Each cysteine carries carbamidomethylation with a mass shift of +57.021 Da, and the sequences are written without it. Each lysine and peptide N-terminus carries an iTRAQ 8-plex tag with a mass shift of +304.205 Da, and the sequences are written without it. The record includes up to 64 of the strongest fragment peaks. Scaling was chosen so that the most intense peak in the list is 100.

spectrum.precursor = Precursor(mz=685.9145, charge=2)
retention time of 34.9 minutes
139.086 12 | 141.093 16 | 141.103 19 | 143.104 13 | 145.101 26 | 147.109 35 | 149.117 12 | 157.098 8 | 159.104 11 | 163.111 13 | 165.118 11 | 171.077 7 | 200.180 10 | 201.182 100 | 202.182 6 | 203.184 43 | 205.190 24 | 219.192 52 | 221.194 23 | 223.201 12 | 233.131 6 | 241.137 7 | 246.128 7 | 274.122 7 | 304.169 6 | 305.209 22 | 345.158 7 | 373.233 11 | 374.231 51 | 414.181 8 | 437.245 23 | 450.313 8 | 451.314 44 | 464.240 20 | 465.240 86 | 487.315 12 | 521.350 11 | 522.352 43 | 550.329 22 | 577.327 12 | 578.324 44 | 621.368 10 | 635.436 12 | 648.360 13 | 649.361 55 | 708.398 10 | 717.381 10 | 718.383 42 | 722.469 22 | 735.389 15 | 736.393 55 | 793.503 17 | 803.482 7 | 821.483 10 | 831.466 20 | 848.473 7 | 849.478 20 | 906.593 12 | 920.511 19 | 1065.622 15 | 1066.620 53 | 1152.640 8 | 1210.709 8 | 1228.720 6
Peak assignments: 451.314: y1 +K, 522.352: y2 +A, 635.436: y3 +I, 722.469: y4 +S, 793.503: y5 +A, 906.593: y6 +L, 465.240: b1 +C, 578.324: b2 +L, 649.361: b3 +A, 736.393: b4 +S, 849.478: b5 +I, 920.511: b6 +A, 718.383: b4-H2O, 831.466: b5-H2O, 437.245: a1, 550.329: a2, 621.368: a3, 708.398: a4, 821.483: a5, 305.209: intact tag
Top candidate: CLASIAK
Confidence in the match: 99%
Molecular formula: C46[13C]14H107N15[15N]2O16S | Theoretical neutral mass: 1369.8213 Da | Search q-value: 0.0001 | Measured neutral mass: 1369.814 Da

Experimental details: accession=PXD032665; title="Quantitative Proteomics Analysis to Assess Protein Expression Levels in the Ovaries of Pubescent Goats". Taxonomy: Capra hircus. Sample details: strain: Anhui white goat; material: ovary; itraq mix: prepubertal and pubertal ovaries. Proteolytic enzyme: trypsin. Acquisition was done on Q Exactive HF.